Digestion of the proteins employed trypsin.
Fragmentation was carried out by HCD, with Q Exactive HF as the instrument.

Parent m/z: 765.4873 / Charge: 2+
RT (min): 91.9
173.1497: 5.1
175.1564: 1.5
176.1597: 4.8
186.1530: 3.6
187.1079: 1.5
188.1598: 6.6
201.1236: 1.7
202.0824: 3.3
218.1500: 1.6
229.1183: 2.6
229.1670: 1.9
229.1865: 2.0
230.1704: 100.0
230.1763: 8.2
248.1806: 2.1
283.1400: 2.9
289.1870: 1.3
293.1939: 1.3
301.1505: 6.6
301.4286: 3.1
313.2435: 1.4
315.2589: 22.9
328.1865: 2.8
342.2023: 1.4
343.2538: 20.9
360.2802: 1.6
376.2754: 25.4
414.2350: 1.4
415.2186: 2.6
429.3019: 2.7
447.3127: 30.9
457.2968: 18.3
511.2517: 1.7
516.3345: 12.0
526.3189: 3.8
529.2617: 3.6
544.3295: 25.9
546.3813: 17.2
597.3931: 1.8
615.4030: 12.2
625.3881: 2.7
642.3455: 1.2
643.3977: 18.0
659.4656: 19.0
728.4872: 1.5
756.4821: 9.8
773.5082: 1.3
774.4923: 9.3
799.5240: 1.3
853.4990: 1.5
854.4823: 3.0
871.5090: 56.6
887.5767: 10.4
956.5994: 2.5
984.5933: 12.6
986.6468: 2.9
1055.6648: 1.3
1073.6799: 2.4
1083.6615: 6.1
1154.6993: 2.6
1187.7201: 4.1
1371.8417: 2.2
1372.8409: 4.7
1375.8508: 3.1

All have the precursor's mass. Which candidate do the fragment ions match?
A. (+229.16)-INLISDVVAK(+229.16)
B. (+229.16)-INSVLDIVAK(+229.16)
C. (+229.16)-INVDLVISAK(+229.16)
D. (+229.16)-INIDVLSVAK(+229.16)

B ((+229.16)-INSVLDIVAK(+229.16)).

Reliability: very high, 99%
Ions assigned: 187.1079 (internal SV), 201.1236 (internal LD-CO), 202.0824 (internal NS), 229.1183 (internal LD), 230.1704 (whole tag), 283.1400 (internal NSV-H2O), 301.1505 (internal NSV), 315.2589 (a1), 328.1865 (internal VLD), 342.2023 (internal LDI), 343.2538 (b1), 376.2754 (y1), 414.2350 (internal NSVL), 415.2186 (internal SVLD), 429.3019 (a2), 447.3127 (y2), 457.2968 (b2), 516.3345 (a3), 526.3189 (b3-H2O), 544.3295 (b3), 546.3813 (y3), 615.4030 (a4), 625.3881 (b4-H2O), 643.3977 (b4), 659.4656 (y4), 728.4872 (a5), 756.4821 (b5), 774.4923 (y5), 853.4990 (b6-H2O), 854.4823 (b6-NH3), 871.5090 (b6), 887.5767 (y6), 956.5994 (a7), 984.5933 (b7), 986.6468 (y7), 1055.6648 (y8-H2O), 1073.6799 (y8), 1083.6615 (b8), 1154.6993 (b9), 1187.7201 (y9)